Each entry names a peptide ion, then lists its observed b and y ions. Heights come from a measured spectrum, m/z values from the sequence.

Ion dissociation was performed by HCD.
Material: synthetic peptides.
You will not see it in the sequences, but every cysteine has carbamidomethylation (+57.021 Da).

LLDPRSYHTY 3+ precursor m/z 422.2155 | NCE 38
<182.081, 999>[y1] <227.175, 349>[b2] <283.129, 813>[y2] <342.202, 172>[b3] <420.188, 100>[y3]
<462.222, 615>[y7 2+] <670.283, 46>[y5] <923.437, 163>[y7] <1038.464, 19>[y8]

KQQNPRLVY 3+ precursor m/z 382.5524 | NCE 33
<182.081, 999>[y1] <257.161, 77>[b2] <376.712, 994>[b6 2+] <385.219, 73>[b3] <433.254, 170>[b7 2+]
<482.788, 47>[b8 2+] <499.262, 58>[b4] <596.315, 66>[b5] <647.388, 174>[y5] <752.416, 65>[b6]
<865.500, 69>[b7]

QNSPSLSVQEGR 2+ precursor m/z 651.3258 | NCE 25
<175.119, 22>[y1] <232.140, 205>[y2] <243.109, 502>[b2] <330.141, 437>[b3] <361.183, 178>[y3]
<394.717, 4>[y7 2+] <427.194, 4>[b4] <486.759, 811>[y9 2+] <489.242, 387>[y4] <514.226, 16>[b5]
<530.275, 266>[y10 2+] <587.297, 21>[y11 2+] <588.310, 269>[y5] <627.310, 43>[b6] <675.342, 999>[y6]
<714.342, 12>[b7] <788.426, 231>[y7] <813.410, 15>[b8] <875.458, 158>[y8] <941.469, 10>[b9]
<972.511, 935>[y9] <1059.543, 430>[y10] <1070.511, 10>[b10] <1173.586, 40>[y11]